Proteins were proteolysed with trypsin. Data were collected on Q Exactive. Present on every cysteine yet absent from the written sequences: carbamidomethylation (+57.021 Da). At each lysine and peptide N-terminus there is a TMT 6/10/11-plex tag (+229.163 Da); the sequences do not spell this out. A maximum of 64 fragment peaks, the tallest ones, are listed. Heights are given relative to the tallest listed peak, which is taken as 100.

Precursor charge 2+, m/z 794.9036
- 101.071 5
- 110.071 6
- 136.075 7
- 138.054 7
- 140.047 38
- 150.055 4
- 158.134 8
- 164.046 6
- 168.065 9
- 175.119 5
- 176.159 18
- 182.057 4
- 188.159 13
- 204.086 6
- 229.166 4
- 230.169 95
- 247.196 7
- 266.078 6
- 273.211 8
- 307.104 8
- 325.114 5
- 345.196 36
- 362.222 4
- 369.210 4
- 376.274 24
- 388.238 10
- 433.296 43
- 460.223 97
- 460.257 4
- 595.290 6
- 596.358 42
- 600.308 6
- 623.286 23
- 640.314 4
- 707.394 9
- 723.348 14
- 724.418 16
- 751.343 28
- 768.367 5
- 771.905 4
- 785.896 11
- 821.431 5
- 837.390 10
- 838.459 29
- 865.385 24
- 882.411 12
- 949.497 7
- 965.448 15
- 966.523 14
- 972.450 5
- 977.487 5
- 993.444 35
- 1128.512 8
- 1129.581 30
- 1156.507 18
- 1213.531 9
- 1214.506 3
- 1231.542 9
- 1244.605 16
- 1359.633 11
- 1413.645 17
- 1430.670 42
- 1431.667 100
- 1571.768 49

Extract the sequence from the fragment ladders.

The precursor has m/z 794.9036 and charge 2+, which gives a neutral mass of 1587.793 Da.

Series: y; read from: C-terminus; start: water plus a proton (19.018):
y1 376.274: +357.256 = K(+229.16)
y2 433.296: +57.022 = G
y3 596.358: +163.062 = Y
y4 724.418: +128.060 = Q
y5 838.459: +114.041 = N
y6 966.523: +128.064 = Q
y7 1129.581: +163.058 = Y
y8 1244.605: +115.024 = D
Remainder from the last y ion to MH+: 344.19 = D with the terminal +229.16

From a start of one proton (1.007), the b ions read from the N-terminal end:
b1 345.196: +344.189 = D with the terminal +229.16
b2 460.223: +115.027 = D
b3 623.286: +163.063 = Y
b4 751.343: +128.057 = Q
b5 865.385: +114.042 = N
b6 993.444: +128.059 = Q
b7 1156.507: +163.063 = Y
b8 1213.531: +57.024 = G
From the final b ion to the whole peptide (MH+ minus water): 357.26 = K(+229.16)

Spectrum assigned to DDYQNQYGK (calc. 1587.793 Da).

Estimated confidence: secure, 99%
Annotated peaks: y1+ +K at 376.27, y2+ +G at 433.30, y3+ +Y at 596.36, y4+ +Q at 724.42, y5+ +N at 838.46, y6+ +Q at 966.52, y7+ +Y at 1129.58, y8+ +D at 1244.61, b1+ +D at 345.20, b2+ +D at 460.22, b3+ +Y at 623.29, b4+ +Q at 751.34, b5+ +N at 865.39, b6+ +Q at 993.44, b7+ +Y at 1156.51, b8+ +G at 1213.53, y4-NH3+ at 707.39, y5-NH3+ at 821.43, y6-NH3+ at 949.50, a3+ at 595.29, a4+ at 723.35, a5+ at 837.39, a6+ at 965.45, a7+ at 1128.51, p-H2O++ at 785.90, imm(Q) at 101.07, imm(Y) at 136.08, cleaved tag at 230.17